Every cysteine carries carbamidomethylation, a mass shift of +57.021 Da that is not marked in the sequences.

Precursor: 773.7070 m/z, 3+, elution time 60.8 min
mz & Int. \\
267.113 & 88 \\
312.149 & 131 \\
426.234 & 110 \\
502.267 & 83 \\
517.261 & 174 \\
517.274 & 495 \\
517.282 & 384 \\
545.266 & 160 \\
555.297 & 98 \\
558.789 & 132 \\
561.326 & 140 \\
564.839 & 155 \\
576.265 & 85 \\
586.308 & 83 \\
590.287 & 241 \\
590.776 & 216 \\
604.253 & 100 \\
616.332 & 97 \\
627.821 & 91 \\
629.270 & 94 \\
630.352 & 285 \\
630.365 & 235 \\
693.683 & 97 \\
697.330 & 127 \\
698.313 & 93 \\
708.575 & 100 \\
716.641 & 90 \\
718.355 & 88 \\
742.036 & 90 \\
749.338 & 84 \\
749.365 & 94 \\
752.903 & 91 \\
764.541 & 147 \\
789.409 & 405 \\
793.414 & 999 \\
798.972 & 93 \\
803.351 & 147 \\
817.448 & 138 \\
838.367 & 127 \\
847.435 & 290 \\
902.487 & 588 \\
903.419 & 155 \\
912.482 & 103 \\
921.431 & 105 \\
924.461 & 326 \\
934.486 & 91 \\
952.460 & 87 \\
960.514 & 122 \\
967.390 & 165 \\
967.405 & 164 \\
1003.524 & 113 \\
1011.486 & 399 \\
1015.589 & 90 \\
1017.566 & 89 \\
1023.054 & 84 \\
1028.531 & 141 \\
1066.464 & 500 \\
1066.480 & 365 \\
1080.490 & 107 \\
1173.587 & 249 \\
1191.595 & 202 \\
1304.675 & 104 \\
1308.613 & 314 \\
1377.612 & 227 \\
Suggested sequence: YPDVEYAEVLESMYLPASSR
Probability: 0.90
Elemental formula: C104H155N23O35S
Calculated mass: 2318.0777 Da
Cleavages seen: 9 of 19
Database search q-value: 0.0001
Protein's organism: Chryseobacterium nematophagum
Measured neutral mass: 2318.099 Da
Stretches of unproven order: Y1-E5, Y6-A7, L10-E11, P16-R20
What each peak is: y5+ 517.27, a5+ 576.27, b5+ 604.25, y6+ 630.35, y7+ 793.41, b7+ 838.37, y8+ 924.46, b8+ 967.41, y9+ 1011.49, b9+ 1066.48, b11+ 1308.61, b12-H2O+ 1377.61
Probably mixed in: IYNATGQVISSGIILNNSIDVK [z=3] - y5+ 561.33, y7+ 789.41, b8+ 847.44, b9+ 960.51, b12+ 1191.60

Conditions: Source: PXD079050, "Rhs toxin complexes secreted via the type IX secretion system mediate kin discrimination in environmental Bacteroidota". This one is from Chryseobacterium nematophagum. Experimental condition: material: culture supernatant (secreted proteins); genotype: wild type; time: overnight culture; extract: TCA precipitation. Cleavage enzyme: trypsin. The mass spectrometer used for acquisition was timsTOF HT.